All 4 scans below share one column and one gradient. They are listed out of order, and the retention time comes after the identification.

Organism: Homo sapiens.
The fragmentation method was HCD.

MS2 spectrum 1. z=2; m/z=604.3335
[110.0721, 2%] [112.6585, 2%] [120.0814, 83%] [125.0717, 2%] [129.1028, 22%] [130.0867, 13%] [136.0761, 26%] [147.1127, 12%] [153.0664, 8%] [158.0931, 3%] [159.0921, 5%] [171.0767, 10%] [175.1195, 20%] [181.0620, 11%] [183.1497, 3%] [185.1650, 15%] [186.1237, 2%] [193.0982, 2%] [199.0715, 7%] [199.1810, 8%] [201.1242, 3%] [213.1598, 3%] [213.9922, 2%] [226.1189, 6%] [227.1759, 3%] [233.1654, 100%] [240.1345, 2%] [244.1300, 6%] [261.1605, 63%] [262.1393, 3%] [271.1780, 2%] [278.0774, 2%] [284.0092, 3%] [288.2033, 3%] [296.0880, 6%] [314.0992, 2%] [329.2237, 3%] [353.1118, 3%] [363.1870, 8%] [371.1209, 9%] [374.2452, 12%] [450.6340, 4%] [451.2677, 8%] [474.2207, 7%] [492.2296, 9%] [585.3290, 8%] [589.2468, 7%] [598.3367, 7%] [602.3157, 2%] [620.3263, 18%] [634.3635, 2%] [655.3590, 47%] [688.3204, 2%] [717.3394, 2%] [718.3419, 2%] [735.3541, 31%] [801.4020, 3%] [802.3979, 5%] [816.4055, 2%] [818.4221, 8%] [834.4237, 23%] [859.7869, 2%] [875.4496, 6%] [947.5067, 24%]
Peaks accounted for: 120.08 = F immonium, 129.10 = y1-H2O+, 130.09 = y1-NH3+, 147.11 = y1+, 185.17 = internal LV-CO, 199.18 = internal LL-CO, 213.16 = internal LV, 227.18 = internal LL, 233.17 = a2+, 244.13 = y2-H2O+, 261.16 = b2+, 262.14 = y2+, 363.19 = y3+, 374.25 = b3+, 474.22 = y4-H2O+, 492.23 = y4+, 602.32 = y5-H2O+, 620.33 = y5+, 717.34 = y6-H2O+, 735.35 = y6+, 816.41 = y7-H2O+, 834.42 = y7+, 947.51 = y8+
Shortlist:
1. FLLVDKETDK - 99%
RT (min): 38.9

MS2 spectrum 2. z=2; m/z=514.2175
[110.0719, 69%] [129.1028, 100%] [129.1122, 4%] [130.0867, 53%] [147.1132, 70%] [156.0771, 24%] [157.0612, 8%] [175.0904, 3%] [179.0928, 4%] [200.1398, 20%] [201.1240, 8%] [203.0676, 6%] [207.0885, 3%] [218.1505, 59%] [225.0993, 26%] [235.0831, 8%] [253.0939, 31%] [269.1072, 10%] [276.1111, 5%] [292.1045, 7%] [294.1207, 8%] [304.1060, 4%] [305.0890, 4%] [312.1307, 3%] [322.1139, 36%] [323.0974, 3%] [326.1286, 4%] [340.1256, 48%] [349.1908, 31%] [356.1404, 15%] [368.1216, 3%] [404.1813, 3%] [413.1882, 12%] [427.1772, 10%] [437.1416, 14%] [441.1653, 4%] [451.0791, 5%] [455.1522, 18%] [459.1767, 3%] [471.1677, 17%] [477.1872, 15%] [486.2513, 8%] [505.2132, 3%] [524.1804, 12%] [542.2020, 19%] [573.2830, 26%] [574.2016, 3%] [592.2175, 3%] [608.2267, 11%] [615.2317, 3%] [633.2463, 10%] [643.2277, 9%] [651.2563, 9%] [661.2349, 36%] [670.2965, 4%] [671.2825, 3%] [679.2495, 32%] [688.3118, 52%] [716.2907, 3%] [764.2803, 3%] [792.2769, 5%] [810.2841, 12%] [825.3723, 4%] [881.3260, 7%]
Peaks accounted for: 110.07 = H immonium, 129.10 = y1-H2O+, 130.09 = y1-NH3+, 147.11 = y1+, 200.14 = y2-H2O+, 201.12 = y2-NH3+, 203.07 = b2+, 207.09 = internal SH-H2O, 218.15 = y2+, 225.10 = internal SH, 253.09 = internal N[Deamidated]H, 269.11 = internal HM, 312.13 = a3+, 322.11 = b3-H2O+, 323.10 = b3-NH3+, 340.13 = b3+, 349.19 = y3+, 356.14 = internal SHM, 368.12 = internal N[Deamidated]HD, 404.18 = y7-H2O++, 413.19 = y7++, 427.18 = internal SHMA, 437.14 = b4-H2O+, 441.17 = b8++, 455.15 = b4+, 471.17 = internal DSHM, 477.19 = internal HDSH, 486.25 = y4+, 505.21 = prec-H2O++, 524.18 = b5-H2O+, 573.28 = y5+, 661.23 = b6-H2O+, 670.30 = y6-H2O+, 671.28 = y6-NH3+, 679.25 = b6+, 688.31 = y6+, 792.28 = b7-H2O+, 810.28 = b7+, 825.37 = y7+, 881.33 = b8+
Shortlist:
1. SN[Deamidated]HDSHMAK - 99%
RT (min): 24.4

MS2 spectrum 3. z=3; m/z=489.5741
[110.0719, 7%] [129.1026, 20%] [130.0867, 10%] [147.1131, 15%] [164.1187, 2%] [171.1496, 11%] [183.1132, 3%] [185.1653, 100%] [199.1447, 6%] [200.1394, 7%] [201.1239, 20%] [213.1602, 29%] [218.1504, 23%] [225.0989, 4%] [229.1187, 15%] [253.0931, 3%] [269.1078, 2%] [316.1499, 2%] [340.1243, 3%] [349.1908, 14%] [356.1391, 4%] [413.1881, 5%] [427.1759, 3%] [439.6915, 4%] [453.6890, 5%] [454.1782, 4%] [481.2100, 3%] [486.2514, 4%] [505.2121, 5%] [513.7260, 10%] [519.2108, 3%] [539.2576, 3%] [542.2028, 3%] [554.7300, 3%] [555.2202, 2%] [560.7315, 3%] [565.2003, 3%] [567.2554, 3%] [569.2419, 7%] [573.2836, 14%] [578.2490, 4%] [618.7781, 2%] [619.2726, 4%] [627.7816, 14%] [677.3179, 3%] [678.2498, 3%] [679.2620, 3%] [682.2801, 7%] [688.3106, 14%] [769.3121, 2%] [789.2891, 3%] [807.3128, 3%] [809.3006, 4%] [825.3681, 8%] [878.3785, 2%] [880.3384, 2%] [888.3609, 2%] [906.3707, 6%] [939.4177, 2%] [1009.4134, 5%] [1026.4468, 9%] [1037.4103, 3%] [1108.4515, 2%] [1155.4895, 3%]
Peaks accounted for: 110.07 = H immonium, 129.10 = y1-H2O+, 130.09 = y1-NH3+, 147.11 = y1+, 171.15 = internal VV-CO, 185.17 = a2+, 199.14 = internal VV, 200.14 = y2-H2O+, 201.12 = y2-NH3+, 213.16 = b2+, 218.15 = y2+, 225.10 = internal SH, 229.12 = internal VE, 253.09 = internal HD, 269.11 = internal HM, 316.15 = internal VES, 340.12 = internal HDS, 349.19 = y3+, 356.14 = internal SHM, 413.19 = y7++, 427.18 = internal SHMA, 486.25 = y4+, 505.21 = y9-NH3++, 513.73 = y9++, 569.24 = y10-H2O++, 573.28 = y5+, 578.25 = y10++, 618.78 = y11-H2O++, 619.27 = y11-NH3++, 627.78 = y11++, 677.32 = y12++, 688.31 = y6+, 825.37 = y7+, 939.42 = y8+, 1009.41 = y9-NH3+, 1026.45 = y9+, 1155.49 = y10+
Shortlist:
1. IVVESNHDSHMAK - 99%
RT (min): 23.6

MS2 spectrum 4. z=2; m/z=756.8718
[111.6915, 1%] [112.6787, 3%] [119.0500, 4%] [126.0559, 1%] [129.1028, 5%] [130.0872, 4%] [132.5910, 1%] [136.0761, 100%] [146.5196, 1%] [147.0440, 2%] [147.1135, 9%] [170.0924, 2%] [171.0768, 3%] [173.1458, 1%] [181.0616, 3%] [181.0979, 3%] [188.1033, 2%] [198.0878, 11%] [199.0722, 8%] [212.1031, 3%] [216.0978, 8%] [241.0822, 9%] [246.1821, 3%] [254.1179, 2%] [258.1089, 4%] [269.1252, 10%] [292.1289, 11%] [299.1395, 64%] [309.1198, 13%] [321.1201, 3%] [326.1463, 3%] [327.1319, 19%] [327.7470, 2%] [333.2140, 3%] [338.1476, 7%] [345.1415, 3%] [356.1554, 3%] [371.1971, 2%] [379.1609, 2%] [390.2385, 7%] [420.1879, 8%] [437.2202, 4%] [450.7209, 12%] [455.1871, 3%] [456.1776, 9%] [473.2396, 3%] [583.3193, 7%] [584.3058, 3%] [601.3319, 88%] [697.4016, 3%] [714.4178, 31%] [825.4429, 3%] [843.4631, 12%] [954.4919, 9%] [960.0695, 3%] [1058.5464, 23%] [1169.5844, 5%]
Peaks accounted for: 129.10 = y1-H2O+, 130.09 = y1-NH3+, 136.08 = Y immonium, 147.11 = y1+, 188.10 = internal QS-CO, 198.09 = internal QS-H2O, 212.10 = internal PN, 216.10 = internal QS, 246.18 = y2+, 258.11 = internal QE, 269.13 = internal PNG, 292.13 = internal YQ, 299.14 = a2+, 309.12 = b2-H2O+, 327.13 = b2+, 333.21 = y3+, 345.14 = internal SQE, 356.16 = internal PNGS, 379.16 = internal YQS, 390.24 = y4+, 455.19 = b3+, 583.32 = y6-H2O+, 584.31 = y6-NH3+, 601.33 = y6+, 697.40 = y7-NH3+, 714.42 = y7+, 825.44 = y8-H2O+, 843.46 = y8+, 954.49 = y9-NH3+, 1058.55 = y10+, 1169.58 = y11-NH3+
Shortlist:
1. YYQSQELPNGSVK - 99%
RT (min): 28.0